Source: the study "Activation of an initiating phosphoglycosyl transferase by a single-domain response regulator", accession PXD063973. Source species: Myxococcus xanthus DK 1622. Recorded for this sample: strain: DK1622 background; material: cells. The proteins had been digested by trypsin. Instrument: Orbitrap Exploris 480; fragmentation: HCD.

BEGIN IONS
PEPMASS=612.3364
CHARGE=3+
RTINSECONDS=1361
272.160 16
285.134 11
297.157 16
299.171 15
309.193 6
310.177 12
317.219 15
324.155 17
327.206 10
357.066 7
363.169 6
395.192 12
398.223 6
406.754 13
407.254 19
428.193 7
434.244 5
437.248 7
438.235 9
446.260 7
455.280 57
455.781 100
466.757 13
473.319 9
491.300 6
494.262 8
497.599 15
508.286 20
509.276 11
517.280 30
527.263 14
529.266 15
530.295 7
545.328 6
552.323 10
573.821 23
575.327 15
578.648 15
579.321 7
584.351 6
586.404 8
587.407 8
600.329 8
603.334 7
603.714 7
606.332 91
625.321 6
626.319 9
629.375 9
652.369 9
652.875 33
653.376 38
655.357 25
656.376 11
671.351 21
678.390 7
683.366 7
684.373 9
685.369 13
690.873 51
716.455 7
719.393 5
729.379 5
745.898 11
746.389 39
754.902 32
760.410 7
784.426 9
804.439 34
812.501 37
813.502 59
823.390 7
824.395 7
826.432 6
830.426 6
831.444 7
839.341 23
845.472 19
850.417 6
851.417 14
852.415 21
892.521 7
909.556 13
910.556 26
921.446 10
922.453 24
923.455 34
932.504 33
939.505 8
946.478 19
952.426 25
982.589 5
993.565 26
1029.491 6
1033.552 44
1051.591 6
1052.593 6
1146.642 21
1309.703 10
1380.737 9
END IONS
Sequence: QVVQAYLTSGDKVELGK (secure)
Modified residues: none | Molecular formula: C81H135N21O27 | Precursor mass error: +2.0 ppm | Share of listed intensity explained: 38% | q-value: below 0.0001 | Source protein: Sigma-54 dependent transcriptional regulator, Fis family (MXAN_4899, Q1D2R7) | Residues: 95-111 | Organism: Myxococcus xanthus | Neutral mass: 1833.987 Da | Stretches of unproven order: Q1-V2, G10-K12, L15-K17
Fragment matches:
mz,ion
299.171,int. VQA
309.193,b3-H2O
310.177,b3-NH3
317.219,y3
327.206,b3
363.169,int. QAY
437.248,b4-H2O
438.235,b4-NH3
446.260,y4
466.757,y9 2+
508.286,b5-H2O
509.276,b5-NH3
517.280,y10 2+
545.328,y5
573.821,y11 2+
606.332,precursor-H2O 3+
655.357,y12 2+
671.351,b6-H2O
690.873,y13 2+
745.898,y14-H2O 2+
746.389,y14-NH3 2+
754.902,y14 2+
804.439,y15 2+
845.472,y8
932.504,y9
1033.552,y10
1146.642,y11
1309.703,y12
1380.737,y13
Probably mixed in: TQTTIVLTSMK (2+), giving y5 579.321, y6 678.390, y8 892.521, y9 993.565